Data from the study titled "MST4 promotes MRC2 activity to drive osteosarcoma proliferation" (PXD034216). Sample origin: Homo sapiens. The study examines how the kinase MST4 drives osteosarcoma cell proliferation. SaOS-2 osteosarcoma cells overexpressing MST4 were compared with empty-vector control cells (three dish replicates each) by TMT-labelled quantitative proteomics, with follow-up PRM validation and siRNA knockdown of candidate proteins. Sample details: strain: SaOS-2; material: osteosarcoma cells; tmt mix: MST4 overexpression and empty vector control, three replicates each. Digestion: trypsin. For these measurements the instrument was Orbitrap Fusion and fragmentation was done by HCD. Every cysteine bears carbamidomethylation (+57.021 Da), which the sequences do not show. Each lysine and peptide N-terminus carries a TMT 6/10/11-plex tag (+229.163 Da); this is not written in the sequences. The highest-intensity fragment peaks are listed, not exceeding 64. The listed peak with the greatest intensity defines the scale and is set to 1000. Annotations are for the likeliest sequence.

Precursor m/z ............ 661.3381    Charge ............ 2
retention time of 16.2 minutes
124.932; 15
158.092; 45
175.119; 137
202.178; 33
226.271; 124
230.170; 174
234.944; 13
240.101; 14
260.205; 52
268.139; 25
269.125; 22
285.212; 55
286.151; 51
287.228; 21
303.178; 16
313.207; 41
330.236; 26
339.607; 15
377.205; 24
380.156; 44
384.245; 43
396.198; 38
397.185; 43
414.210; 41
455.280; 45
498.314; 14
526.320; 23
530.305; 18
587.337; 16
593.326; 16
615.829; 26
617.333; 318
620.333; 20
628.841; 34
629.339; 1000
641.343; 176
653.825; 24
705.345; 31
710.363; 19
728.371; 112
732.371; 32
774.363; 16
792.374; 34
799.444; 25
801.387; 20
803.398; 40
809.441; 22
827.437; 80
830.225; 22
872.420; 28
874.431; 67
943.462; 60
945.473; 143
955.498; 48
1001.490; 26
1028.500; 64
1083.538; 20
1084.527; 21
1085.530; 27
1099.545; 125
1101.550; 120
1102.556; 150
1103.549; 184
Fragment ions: 629.339 p-CH4SO++; 617.333 y5; 641.343 b5-CH4SO; 230.170 tag ion; 945.473 y9; 175.119 y1; 728.371 b6-CH4SO; 874.431 y8; 286.151 y2-NH3; 955.498 b8-CH4SO; 455.280 b3-CH4SO; 158.092 y1-NH3; 384.245 b2-CH4SO; 414.210 y3-NH3; 803.398 y7; 792.374 b6; 732.371 y6; 705.345 b5; 1001.490 b8-H2O; 377.205 b1; 526.320 b4-CH4SO; 530.305 y4; 774.363 b6-H2O; 303.178 y2
Possible peptides:
- M(ox)AAADSVQQR	99%
Formula: C50[13C]4H93N16[15N]O19S; Error: -3.2 ppm; Intensity explained: 61%; Cleavages seen: 8 of 9; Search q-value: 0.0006; Protein's organism: Homo sapiens